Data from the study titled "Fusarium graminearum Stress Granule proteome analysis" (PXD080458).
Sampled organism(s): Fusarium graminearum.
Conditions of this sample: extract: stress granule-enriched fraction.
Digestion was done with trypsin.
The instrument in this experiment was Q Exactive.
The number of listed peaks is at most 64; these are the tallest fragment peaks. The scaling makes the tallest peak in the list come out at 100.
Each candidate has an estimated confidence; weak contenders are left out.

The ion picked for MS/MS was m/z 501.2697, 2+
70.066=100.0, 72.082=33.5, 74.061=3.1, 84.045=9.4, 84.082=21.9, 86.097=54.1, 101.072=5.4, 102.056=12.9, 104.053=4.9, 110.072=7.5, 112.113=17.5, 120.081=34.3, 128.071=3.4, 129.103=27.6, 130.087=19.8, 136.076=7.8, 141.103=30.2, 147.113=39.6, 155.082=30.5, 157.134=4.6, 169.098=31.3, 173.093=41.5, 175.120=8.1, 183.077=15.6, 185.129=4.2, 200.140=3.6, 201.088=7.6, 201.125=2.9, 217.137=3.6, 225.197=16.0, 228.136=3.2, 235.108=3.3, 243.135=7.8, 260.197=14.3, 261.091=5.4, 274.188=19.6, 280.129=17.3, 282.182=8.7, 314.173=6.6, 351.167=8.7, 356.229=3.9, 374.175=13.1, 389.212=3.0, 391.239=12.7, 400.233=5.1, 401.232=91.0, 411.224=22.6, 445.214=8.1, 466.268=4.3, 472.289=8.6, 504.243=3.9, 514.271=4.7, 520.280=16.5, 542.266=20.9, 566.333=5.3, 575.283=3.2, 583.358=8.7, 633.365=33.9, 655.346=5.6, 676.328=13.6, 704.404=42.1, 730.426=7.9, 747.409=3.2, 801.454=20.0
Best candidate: EAPALEMIK
Probability correct: 0.99
PTMs: none
Chemical formula: C44H76N10O14S
Bonds covered: 7 of 8
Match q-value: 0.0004
From protein: UDP-glucose 6-dehydrogenase (FUG_LOCUS72710, A0A2H3GBE5)
Protein positions: 386-394
Order not shown by the fragments: E1-A2
Assignments:
70.066=100.0 imm P, 72.082=33.5 n/a, 74.061=3.1 n/a, 84.045=9.4 imm E-H2O, 84.082=21.9 imm K-NH3, 86.097=54.1 imm L/I, 101.072=5.4 n/a, 102.056=12.9 a1, 104.053=4.9 imm M, 110.072=7.5 n/a, 112.113=17.5 n/a, 120.081=34.3 n/a, 128.071=3.4 n/a, 129.103=27.6 y1-H2O, 130.087=19.8 y1-NH3, 136.076=7.8 n/a, 141.103=30.2 int(AP-CO), 147.113=39.6 y1, 155.082=30.5 n/a, 157.134=4.6 int(AL-CO), 169.098=31.3 int(AP), 173.093=41.5 a2, 175.120=8.1 n/a, 183.077=15.6 b2-H2O, 185.129=4.2 int(AL), 200.140=3.6 n/a, 201.088=7.6 b2, 201.125=2.9 n/a, 217.137=3.6 n/a, 225.197=16.0 n/a, 228.136=3.2 n/a, 235.108=3.3 n/a, 243.135=7.8 int(LE), 260.197=14.3 y2, 261.091=5.4 int(EM), 274.188=19.6 n/a, 280.129=17.3 b3-H2O, 282.182=8.7 int(PAL), 314.173=6.6 int(ALE), 351.167=8.7 b4-H2O, 356.229=3.9 n/a, 374.175=13.1 int(LEM), 389.212=3.0 n/a, 391.239=12.7 y3, 400.233=5.1 n/a, 401.232=91.0 y7++, 411.224=22.6 int(PALE), 445.214=8.1 int(ALEM), 466.268=4.3 n/a, 472.289=8.6 n/a, 504.243=3.9 n/a, 514.271=4.7 n/a, 520.280=16.5 y4, 542.266=20.9 int(PALEM), 566.333=5.3 n/a, 575.283=3.2 n/a, 583.358=8.7 n/a, 633.365=33.9 y5, 655.346=5.6 int(PALEMI), 676.328=13.6 n/a, 704.404=42.1 y6, 730.426=7.9 n/a, 747.409=3.2 n/a, 801.454=20.0 y7